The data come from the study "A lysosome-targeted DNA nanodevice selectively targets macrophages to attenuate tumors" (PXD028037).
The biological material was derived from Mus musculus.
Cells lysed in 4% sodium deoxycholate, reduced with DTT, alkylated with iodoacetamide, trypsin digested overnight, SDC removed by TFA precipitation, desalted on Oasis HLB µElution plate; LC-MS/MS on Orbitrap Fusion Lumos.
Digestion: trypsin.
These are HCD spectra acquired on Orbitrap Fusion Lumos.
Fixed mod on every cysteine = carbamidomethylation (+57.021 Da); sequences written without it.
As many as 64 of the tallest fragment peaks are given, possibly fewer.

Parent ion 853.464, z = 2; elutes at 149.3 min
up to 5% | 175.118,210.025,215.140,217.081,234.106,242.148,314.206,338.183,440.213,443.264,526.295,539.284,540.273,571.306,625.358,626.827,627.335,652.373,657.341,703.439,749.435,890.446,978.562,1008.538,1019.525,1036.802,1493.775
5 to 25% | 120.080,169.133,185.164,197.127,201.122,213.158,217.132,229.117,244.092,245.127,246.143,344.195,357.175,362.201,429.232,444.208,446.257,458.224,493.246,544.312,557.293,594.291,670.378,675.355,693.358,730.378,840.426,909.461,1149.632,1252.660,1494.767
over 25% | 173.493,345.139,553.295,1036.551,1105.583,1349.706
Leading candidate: VITDQIPVFVTMSQK [very strong]
Mods: none; Formula: C77H128N18O23S; Explained intensity: 58%; Backbone bonds with an ion: 10 of 14; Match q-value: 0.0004; From protein: Transmembrane glycoprotein NMB (Gpnmb, Q99P91); Taxon: Mus musculus; Precursor neutral mass: 1704.913 Da; Peptide ends: one end was not made by the enzyme
Assigned peaks: [(120.080, "immonium F"), (169.133, "internal-PV-CO"), (185.164, "a2"), (197.127, "internal-PV"), (201.122, "internal-VT"), (213.158, "b2"), (215.140, "internal-IT"), (217.081, "internal-TD"), (242.148, "internal-QI"), (244.092, "internal-DQ"), (314.206, "b3"), (344.195, "y3-H2O"), (345.139, "internal-TDQ"), (357.175, "internal-DQI"), (362.201, "y3"), (429.232, "b4"), (443.264, "internal-PVFV"), (458.224, "internal-ITDQ"), (493.246, "y4"), (539.284, "b5-H2O"), (540.273, "b5-NH3"), (544.312, "internal-PVFVT"), (557.293, "b5"), (594.291, "y5"), (652.373, "b6-H2O"), (670.378, "b6"), (675.355, "y6-H2O"), (693.358, "y6"), (840.426, "y7"), (1019.525, "y9-NH3"), (1036.551, "y9"), (1149.632, "y10"), (1493.775, "y13"), (1494.767, "y13 iso1")]